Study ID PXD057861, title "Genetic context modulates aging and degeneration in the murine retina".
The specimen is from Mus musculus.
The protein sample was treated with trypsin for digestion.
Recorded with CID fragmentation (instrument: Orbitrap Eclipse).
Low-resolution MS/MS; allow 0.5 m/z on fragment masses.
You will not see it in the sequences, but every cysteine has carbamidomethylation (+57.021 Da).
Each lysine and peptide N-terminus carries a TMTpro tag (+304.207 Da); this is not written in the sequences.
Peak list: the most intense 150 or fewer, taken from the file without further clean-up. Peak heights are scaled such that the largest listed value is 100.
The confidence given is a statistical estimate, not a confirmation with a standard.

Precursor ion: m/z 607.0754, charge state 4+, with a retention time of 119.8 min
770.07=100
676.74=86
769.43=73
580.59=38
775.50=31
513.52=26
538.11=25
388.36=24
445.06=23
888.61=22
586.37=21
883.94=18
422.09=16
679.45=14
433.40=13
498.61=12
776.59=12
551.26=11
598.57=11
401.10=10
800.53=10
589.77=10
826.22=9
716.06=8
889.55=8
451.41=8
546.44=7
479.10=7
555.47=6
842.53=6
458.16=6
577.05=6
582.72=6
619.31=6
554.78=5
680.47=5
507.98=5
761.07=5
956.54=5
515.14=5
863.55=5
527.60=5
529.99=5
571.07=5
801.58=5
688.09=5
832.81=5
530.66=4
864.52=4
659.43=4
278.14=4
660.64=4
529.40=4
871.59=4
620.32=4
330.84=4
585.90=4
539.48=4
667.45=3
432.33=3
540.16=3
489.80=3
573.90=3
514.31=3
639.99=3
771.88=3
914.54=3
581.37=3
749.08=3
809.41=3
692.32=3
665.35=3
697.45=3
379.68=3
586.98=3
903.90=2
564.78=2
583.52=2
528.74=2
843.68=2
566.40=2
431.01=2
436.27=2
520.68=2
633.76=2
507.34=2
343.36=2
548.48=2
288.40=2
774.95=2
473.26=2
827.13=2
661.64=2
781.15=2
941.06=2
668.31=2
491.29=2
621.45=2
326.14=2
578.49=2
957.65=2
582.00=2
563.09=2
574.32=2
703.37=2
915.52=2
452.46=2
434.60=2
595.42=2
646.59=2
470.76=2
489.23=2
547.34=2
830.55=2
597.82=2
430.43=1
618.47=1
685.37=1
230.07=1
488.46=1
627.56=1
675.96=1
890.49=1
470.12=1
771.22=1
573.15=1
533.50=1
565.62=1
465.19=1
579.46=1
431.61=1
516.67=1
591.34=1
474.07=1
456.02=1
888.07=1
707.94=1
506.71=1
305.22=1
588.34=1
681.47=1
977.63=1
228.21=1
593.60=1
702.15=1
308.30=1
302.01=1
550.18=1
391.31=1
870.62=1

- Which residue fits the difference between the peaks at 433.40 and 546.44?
  For a gap of 113.04, the match is leucine or isoleucine (L/I), with residue mass 113.08.

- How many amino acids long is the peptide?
  It has 17 residues.

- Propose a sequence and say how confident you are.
  1. QLNDLWDQIEQAHLELR (confidence 0.99)

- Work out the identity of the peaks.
  388.36: b4++; 433.40: b1; 445.06: b5++; 498.61: y8++; 513.52: y12+++ or y4-NH3; 538.11: b6++; 546.44: b2; 547.34: b2 isotope; 551.26: y13+++; 589.77: y14+++; 676.74: y11++; 716.06: b9++; 769.43: y12++; 775.50: b4; 776.59: b4 isotope; 826.22: y13++; 883.94: y14++; 888.61: b5; 889.55: b5 isotope

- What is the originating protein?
  Cell division cycle 5-like protein (Cdc5l, Q6A068), residues 734 to 750 (other genes whose proteins hold it: 5).